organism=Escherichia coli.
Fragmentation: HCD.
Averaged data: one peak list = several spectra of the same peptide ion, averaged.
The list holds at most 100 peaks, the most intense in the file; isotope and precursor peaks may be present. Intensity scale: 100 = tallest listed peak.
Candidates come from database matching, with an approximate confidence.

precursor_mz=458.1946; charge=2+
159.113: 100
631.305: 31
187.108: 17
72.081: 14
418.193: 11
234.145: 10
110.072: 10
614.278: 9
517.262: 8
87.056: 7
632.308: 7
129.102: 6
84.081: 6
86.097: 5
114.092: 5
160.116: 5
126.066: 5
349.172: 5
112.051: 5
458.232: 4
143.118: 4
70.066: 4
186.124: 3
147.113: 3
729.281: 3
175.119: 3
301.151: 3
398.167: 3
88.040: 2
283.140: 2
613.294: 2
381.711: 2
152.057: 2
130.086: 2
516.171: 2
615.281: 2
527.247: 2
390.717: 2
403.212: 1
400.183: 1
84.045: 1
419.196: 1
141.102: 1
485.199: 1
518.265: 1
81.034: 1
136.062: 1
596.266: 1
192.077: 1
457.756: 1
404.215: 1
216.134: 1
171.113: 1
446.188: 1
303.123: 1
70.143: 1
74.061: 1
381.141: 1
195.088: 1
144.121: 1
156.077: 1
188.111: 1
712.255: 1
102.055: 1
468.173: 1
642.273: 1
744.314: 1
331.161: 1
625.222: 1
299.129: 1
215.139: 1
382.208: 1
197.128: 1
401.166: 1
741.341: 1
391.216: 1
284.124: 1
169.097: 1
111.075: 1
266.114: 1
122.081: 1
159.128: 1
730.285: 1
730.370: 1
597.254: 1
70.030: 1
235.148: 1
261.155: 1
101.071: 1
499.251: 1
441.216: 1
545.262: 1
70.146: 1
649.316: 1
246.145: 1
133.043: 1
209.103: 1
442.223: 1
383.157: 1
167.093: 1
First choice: SVNVS(ph)DSK (confidence 0.99)
PTMs: phosphorylation on S5; Formula: C33H59N10O18P; Intensity explained: 70%
Explained peaks:
- immonium V, 72.081
- immonium K-NH3, 84.081
- immonium N, 87.056
- immonium D, 88.040
- y1-H2O, 129.102
- y1-NH3, 130.086
- y1, 147.113
- a2, 159.113
- a2 isotope, 160.116
- b2-H2O, 169.097
- b2, 187.108
- b2 isotope, 188.111
- y2-H2O, 216.134
- y2, 234.145
- y2 isotope, 235.148
- b3-H2O, 283.140
- b3-NH3, 284.124
- b3, 301.151
- y3-H2O, 331.161
- y3, 349.172
- b4-H2O, 382.208
- y4-H3PO4, 418.193
- y4-H3PO4 isotope, 419.196
- y4, 516.171
- y5-H3PO4, 517.262
- y5-H3PO4 isotope, 518.265
- y6-H3PO4, 631.305
- y6-H3PO4 isotope, 632.308
- y6-NH3, 712.255
- y6, 729.281
- y6 isotope, 730.285
- y7-H3PO4, 730.370